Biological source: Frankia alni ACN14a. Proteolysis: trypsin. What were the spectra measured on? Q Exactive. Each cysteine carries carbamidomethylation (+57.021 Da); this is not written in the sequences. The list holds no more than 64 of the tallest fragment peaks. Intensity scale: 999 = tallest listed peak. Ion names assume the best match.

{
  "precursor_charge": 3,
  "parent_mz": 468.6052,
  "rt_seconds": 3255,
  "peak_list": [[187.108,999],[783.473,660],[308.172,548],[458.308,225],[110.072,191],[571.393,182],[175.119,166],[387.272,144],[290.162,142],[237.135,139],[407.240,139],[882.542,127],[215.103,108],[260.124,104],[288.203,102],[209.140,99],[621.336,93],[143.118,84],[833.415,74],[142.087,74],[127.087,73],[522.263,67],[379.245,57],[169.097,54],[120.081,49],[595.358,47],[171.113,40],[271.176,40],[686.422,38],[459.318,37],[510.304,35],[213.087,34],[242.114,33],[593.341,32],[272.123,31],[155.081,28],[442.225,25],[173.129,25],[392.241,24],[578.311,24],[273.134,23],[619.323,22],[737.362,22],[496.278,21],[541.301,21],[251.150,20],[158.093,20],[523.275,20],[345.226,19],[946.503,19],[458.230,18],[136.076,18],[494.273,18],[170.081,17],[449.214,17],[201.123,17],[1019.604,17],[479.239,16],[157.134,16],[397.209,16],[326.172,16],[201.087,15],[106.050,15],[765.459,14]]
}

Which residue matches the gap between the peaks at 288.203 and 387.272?
A difference of 99.069 is observed; it matches valine (V), residue mass 99.068.

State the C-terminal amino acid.
The residue is arginine (R).

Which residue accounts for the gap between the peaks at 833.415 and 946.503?
Gap 113.088: leucine or isoleucine (L/I), residue mass 113.084.

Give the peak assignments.
a2+ = 187.108, y7+ = 783.473, internal-GIH = 308.172, y4+ = 458.308, Imm-H = 110.072, y5+ = 571.393, y1+ = 175.119, y3+ = 387.272, internal-HV = 237.135, internal-VGIH = 407.240, y8+ = 882.542, b2+ = 215.103, y2+ = 288.203, internal-HV-CO = 209.140, b6+ = 621.336, internal-GI-CO = 143.118, b8+ = 833.415, b5+ = 522.263, y11++ = 595.358, internal-GI = 171.113, y2-NH3+ = 271.176, y6+ = 686.422, y9++ = 510.304, internal-PD = 213.087, a6+ = 593.341, b3+ = 272.123, y7++ = 392.241, internal-PDIAV = 496.278, internal-IH = 251.150, y1-NH3+ = 158.093, b9+ = 946.503, a5+ = 494.273, internal-HVPD = 449.214, y9+ = 1019.604, internal-PDIA = 397.209, internal-PDI = 326.172, y7-H2O+ = 765.459

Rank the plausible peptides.
* DVGIHVPDIAVLR [99%]

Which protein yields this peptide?
Anthranilate phosphoribosyltransferase (trpD, Q0RFI3), residues 270 to 282.

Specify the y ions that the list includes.
y1, y2, y3, y4, y5, y6, y7, y8, y9 and y11.

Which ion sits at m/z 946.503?
That peak, m/z 946.503, is b9+: the first 9 residues (DVGIHVPDI), charge 1+.